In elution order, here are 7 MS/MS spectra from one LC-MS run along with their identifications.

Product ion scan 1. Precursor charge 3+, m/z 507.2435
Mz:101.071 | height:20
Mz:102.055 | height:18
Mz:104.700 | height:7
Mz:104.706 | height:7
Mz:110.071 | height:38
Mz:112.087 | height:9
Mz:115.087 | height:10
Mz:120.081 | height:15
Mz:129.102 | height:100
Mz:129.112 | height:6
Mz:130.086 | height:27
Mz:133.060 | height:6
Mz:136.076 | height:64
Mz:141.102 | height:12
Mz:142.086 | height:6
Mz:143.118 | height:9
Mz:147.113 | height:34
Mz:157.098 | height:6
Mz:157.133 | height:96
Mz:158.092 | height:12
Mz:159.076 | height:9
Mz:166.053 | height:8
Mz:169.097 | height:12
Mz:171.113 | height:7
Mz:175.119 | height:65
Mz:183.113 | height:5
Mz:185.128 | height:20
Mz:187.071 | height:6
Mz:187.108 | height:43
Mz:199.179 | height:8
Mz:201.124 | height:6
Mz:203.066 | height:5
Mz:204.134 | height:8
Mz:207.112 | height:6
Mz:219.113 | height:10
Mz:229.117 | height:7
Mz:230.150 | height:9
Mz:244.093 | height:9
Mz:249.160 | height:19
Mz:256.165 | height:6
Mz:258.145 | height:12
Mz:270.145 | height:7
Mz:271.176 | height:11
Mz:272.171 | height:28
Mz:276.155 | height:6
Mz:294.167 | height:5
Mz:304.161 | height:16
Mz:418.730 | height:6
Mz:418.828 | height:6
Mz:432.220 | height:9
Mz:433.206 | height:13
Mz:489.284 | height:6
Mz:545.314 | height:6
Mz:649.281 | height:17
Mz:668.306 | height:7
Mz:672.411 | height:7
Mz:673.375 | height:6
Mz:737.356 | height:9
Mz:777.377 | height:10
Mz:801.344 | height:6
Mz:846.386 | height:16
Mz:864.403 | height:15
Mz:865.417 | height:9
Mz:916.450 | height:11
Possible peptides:
* AIIDDQSKTDEER (prob. 99%)
Precursor error: -4.9 ppm; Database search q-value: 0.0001; Precursor neutral mass: 1518.709 Da
What each peak is: Q immonium (101.071) | E immonium (102.055) | R-NH3 immonium (112.087) | R immonium (129.112) | a2 (157.133) | y1-NH3 (158.092) | y1 (175.119) | b2 (185.128) | y2 (304.161) | y3 (433.206) | y5 (649.281) | y11²⁺ (668.306) | y6 (777.377) | y7-H2O (846.386) | y7 (864.403)

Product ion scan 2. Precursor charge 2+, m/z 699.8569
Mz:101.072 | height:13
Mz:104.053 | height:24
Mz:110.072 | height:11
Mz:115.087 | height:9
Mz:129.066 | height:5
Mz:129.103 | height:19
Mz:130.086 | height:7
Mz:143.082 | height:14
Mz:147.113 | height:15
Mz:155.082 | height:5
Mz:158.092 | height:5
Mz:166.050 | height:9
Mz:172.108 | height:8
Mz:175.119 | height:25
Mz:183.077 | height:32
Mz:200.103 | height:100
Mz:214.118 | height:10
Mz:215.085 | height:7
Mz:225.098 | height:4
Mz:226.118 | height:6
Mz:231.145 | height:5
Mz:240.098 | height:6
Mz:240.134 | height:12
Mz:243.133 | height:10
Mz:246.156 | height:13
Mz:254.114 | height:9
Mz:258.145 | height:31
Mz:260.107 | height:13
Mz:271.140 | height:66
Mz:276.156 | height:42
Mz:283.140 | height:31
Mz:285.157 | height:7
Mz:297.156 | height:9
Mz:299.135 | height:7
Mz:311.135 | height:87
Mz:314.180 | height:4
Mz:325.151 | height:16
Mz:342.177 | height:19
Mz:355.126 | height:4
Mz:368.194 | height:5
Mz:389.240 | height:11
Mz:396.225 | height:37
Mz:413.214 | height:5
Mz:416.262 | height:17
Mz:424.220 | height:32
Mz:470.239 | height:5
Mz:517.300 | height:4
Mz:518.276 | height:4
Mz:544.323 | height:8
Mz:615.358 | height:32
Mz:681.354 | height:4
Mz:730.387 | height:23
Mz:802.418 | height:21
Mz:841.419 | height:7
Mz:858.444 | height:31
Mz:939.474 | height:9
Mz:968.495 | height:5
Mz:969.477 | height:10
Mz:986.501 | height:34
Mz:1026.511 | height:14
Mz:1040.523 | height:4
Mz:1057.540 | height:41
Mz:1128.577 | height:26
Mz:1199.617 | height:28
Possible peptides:
* AQAAAQQDAQGLAR (prob. 99%)
Precursor error: -1.4 ppm; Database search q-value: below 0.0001; Precursor neutral mass: 1397.699 Da
What each peak is: Q immonium (101.072) | internal AA-CO (115.087) | internal AA (143.082) | y1-NH3 (158.092) | a2 (172.108) | y1 (175.119) | b2-NH3 (183.077) | b2 (200.103) | internal AAA (214.118) | y2 (246.156) | b3-NH3 (254.114) | b3 (271.140) | a4 (314.180) | b4-NH3 (325.151) | b4 (342.177) | b5 (413.214) | y4 (416.262) | y5 (544.323) | y6 (615.358) | y7 (730.387) | y8-NH3 (841.419) | y8 (858.444) | y9-H2O (968.495) | y9-NH3 (969.477) | y9 (986.501) | y10 (1057.540) | y11 (1128.577) | y12 (1199.617)

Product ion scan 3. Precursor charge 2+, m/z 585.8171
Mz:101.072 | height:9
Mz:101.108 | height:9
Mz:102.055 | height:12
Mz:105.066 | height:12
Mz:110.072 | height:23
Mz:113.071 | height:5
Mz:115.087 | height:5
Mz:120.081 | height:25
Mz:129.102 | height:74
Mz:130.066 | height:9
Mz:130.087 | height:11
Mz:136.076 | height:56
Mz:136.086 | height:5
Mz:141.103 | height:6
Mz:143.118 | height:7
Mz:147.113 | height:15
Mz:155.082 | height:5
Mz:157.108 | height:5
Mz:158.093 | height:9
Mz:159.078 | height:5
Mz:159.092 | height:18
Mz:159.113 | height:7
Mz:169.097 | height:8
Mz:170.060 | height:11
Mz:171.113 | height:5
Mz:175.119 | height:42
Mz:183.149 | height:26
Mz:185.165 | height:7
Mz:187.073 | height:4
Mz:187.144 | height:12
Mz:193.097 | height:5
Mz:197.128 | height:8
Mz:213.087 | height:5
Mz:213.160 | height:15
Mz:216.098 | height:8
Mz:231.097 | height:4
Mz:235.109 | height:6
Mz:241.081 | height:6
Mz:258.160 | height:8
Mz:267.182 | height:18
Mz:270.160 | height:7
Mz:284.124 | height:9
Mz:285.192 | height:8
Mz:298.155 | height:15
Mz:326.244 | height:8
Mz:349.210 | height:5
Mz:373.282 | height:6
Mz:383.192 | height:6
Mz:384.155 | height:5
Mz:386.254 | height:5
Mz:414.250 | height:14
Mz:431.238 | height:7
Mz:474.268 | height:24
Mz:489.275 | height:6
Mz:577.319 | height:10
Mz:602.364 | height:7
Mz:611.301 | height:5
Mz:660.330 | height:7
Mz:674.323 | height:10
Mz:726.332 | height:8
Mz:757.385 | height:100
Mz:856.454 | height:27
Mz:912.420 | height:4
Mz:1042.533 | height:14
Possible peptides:
* KWVPADVAER (prob. 99%)
Precursor error: +0.3 ppm; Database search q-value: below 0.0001; Precursor neutral mass: 1169.620 Da
What each peak is: a1 (101.108) | E immonium (102.055) | y1-H2O (157.108) | y1-NH3 (158.093) | W immonium (159.092) | y1 (175.119) | internal PAD (284.124) | b2-NH3 (298.155) | internal VPAD (383.192) | a3 (386.254) | b3 (414.250) | y4 (474.268) | y6 (660.330) | y7 (757.385) | y8 (856.454) | y9 (1042.533)

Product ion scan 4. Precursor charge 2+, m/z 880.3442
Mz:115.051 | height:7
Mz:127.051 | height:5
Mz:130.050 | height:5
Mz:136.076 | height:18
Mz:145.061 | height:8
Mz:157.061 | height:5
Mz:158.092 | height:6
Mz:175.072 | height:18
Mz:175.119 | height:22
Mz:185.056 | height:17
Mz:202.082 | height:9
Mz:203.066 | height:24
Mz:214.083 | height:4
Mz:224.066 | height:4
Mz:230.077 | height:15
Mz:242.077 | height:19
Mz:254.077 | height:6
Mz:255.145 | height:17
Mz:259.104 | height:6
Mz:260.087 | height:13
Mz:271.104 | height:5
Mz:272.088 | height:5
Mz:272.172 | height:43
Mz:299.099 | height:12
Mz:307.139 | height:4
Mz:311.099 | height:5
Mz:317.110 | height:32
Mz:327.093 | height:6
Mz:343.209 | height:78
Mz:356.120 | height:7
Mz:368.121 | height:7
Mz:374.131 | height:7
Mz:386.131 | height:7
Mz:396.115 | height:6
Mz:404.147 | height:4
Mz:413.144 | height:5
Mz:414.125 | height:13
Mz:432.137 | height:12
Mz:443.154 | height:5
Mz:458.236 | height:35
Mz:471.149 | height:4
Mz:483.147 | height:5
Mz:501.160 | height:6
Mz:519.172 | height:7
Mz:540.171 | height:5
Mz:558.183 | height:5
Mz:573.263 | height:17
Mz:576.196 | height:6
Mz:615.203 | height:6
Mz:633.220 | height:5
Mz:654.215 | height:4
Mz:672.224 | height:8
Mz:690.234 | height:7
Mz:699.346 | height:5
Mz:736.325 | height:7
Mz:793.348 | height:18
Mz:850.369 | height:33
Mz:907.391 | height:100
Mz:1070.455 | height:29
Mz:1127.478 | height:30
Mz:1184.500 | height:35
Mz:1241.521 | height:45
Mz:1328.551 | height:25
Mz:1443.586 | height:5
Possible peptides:
* DSGGDSGGGYGGGYDDAPR (prob. 99%)
Precursor error: +1.2 ppm; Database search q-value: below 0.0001; Precursor neutral mass: 1758.674 Da
What each peak is: internal GG (115.051) | internal SG-H2O (127.051) | Y immonium (136.076) | internal SG (145.061) | y1-NH3 (158.092) | a2 (175.072) | y1 (175.119) | b2-H2O (185.056) | internal SGG (202.082) | b2 (203.066) | internal GGD (230.077) | b3-H2O (242.077) | y2-NH3 (255.145) | internal SGGG (259.104) | b3 (260.087) | y2 (272.172) | b4-H2O (299.099) | b4 (317.110) | y3 (343.209) | b5-H2O (414.125) | b5 (432.137) | y4 (458.236) | b6-H2O (501.160) | b6 (519.172) | b7-H2O (558.183) | y5 (573.263) | b7 (576.196) | b8-H2O (615.203) | b9-H2O (672.224) | b9 (690.234) | y6 (736.325) | y7 (793.348) | y8 (850.369) | y9 (907.391) | y10 (1070.455) | y11 (1127.478) | y12 (1184.500) | y13 (1241.521) | y14 (1328.551) | y15 (1443.586)

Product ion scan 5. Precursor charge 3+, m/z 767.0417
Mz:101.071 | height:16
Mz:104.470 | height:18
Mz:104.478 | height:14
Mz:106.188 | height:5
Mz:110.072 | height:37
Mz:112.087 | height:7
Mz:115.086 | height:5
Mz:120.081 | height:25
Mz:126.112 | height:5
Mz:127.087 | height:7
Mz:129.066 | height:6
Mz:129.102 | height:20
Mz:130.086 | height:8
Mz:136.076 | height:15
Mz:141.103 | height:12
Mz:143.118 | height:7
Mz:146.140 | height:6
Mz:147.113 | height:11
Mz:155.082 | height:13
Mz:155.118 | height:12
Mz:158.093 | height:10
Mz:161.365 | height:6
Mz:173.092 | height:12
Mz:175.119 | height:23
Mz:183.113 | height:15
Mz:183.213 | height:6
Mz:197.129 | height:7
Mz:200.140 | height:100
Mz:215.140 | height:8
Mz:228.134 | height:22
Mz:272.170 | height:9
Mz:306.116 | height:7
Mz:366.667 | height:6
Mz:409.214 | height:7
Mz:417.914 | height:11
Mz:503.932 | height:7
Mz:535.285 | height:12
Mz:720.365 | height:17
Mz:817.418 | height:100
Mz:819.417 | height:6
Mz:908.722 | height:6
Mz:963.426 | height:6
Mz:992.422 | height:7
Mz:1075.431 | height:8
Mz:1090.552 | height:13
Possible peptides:
* NIQDM(ox)GGHVQLSSVPGQGTTTR (prob. 90%)
Precursor error: +0.4 ppm; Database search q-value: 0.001; Precursor neutral mass: 2298.103 Da
What each peak is: Q immonium (101.071) | H immonium (110.072) | R-NH3 immonium (112.087) | internal PG-CO (127.087) | internal PG (155.082) | y1-NH3 (158.093) | y1 (175.119) | internal VP (197.129) | a2 (200.140) | b2 (228.134) | y8²⁺ (409.214) | y5 (535.285) | y7 (720.365) | y8 (817.418) | y11 (1090.552)

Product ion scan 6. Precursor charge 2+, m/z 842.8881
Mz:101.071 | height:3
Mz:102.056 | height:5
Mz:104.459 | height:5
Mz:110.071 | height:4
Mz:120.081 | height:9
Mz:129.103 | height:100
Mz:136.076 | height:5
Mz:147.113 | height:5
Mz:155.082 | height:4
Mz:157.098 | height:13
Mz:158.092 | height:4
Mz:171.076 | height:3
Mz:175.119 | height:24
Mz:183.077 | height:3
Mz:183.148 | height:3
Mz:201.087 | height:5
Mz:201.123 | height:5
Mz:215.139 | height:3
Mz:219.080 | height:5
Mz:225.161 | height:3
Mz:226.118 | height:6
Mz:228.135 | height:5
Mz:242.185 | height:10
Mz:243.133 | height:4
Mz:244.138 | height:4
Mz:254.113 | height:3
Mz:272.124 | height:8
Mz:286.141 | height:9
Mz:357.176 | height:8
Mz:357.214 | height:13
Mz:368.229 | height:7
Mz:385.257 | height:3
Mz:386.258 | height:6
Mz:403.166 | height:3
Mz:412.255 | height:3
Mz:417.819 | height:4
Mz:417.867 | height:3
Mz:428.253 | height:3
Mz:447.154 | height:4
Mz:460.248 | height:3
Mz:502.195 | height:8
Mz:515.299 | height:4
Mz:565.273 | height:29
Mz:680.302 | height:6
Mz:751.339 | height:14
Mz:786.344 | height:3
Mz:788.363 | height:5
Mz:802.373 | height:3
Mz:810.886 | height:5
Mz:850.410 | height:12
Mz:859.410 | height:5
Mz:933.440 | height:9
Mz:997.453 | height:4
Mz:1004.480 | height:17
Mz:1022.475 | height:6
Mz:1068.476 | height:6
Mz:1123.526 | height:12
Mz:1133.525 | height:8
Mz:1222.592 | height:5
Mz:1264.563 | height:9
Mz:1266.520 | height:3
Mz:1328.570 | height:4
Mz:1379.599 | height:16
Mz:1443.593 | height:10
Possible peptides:
* LKDMEAM(ox)VADGGFER (prob. 99%)
Precursor error: +1.2 ppm; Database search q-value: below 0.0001; Precursor neutral mass: 1683.762 Da
What each peak is: E immonium (102.056) | F immonium (120.081) | y1-NH3 (158.092) | y1 (175.119) | b2-NH3 (225.161) | b2 (242.185) | internal VAD (286.141) | b3 (357.214) | internal DMEA (447.154) | y5 (565.273) | y6 (680.302) | y7 (751.339) | y14²⁺ (786.344) | parent-CH4SO²⁺ (810.886) | y8 (850.410) | y9-CH4SO (933.440) | y9 (997.453) | y10-CH4SO (1004.480) | y10 (1068.476) | y11-CH4SO (1133.525) | y12-CH4SO (1264.563) | y12 (1328.570) | y13-CH4SO (1379.599) | y13 (1443.593)

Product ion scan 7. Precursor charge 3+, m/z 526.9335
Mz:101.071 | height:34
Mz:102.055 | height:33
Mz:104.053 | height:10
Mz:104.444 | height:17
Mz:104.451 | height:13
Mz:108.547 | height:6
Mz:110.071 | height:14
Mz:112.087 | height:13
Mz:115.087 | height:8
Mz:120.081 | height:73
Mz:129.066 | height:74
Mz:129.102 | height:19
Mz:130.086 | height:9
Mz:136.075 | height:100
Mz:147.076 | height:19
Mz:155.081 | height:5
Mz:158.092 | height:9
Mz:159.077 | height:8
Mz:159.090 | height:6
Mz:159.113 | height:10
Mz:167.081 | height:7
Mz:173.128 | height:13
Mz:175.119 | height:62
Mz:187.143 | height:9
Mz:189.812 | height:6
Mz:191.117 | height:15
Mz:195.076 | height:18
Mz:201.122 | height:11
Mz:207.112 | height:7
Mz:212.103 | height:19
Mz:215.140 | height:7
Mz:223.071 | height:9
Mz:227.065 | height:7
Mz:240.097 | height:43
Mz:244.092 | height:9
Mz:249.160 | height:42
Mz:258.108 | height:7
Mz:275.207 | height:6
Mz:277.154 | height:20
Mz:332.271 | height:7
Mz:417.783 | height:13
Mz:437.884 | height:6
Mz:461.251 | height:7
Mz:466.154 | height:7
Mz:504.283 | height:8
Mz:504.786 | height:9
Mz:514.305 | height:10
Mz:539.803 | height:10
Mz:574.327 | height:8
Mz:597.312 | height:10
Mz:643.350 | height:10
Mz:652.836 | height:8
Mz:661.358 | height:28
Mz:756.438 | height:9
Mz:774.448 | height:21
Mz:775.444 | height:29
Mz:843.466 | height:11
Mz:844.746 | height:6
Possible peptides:
* EQQDAFSLESLRR (prob. 90%)
Precursor error: -0.7 ppm; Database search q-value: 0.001; Precursor neutral mass: 1577.779 Da
What each peak is: Q immonium (101.071) | a1 (102.055) | R-NH3 immonium (112.087) | F immonium (120.081) | y1-NH3 (158.092) | y1 (175.119) | b2-H2O (240.097) | b2 (258.108) | y8²⁺ (504.283) | y8²⁺ isotope (504.786) | y4-NH3 (514.305) | y9²⁺ (539.803) | y10²⁺ (597.312) | y5-NH3 (643.350) | y11-NH3²⁺ (652.836) | y6-NH3 (756.438) | y7-NH3 (843.466)

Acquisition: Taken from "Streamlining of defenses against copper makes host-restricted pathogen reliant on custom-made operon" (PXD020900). This one is from Bordetella bronchiseptica. Experimental condition: material: cells; medium: Stainer-Scholte medium. The enzyme used for digestion was trypsin. The experiment used Q Exactive as its mass spectrometer.